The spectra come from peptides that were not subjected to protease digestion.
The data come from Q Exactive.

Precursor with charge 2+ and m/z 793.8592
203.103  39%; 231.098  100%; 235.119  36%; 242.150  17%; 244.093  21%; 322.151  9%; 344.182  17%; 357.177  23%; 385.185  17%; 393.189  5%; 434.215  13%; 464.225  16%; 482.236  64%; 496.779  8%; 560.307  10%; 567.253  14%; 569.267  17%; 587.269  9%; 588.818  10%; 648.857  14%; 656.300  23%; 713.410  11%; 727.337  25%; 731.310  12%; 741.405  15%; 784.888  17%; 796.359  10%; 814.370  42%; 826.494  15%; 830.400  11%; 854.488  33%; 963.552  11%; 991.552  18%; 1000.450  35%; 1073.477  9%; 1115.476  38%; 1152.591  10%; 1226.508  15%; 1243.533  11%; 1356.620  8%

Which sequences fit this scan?
* TEIQDWSASSPHSAA (0.99)

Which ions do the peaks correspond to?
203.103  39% a2; 231.098  100% b2; 235.119  36% int PH; 242.150  17% int IQ; 244.093  21% int QD; 322.151  9% int SPH; 344.182  17% b3; 357.177  23% int IQD; 385.185  17% y4; 393.189  5% int PHSA; 434.215  13% none; 464.225  16% y5-H2O; 482.236  64% y5; 496.779  8% none; 560.307  10% none; 567.253  14% none; 569.267  17% y6; 587.269  9% b5; 588.818  10% none; 648.857  14% none; 656.300  23% y7; 713.410  11% none; 727.337  25% y8; 731.310  12% none; 741.405  15% none; 784.888  17% none; 796.359  10% y9-H2O; 814.370  42% y9; 826.494  15% none; 830.400  11% none; 854.488  33% none; 963.552  11% none; 991.552  18% none; 1000.450  35% y10; 1073.477  9% none; 1115.476  38% y11; 1152.591  10% none; 1226.508  15% y12-NH3; 1243.533  11% y12; 1356.620  8% y13

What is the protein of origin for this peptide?
E3 ubiquitin-protein ligase MIB1 (Mib1, Q80SY4, Mus musculus), residues 179 to 193.

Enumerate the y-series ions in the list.
y4, y5, y6, y7, y8, y9, y10, y11, y12 and y13.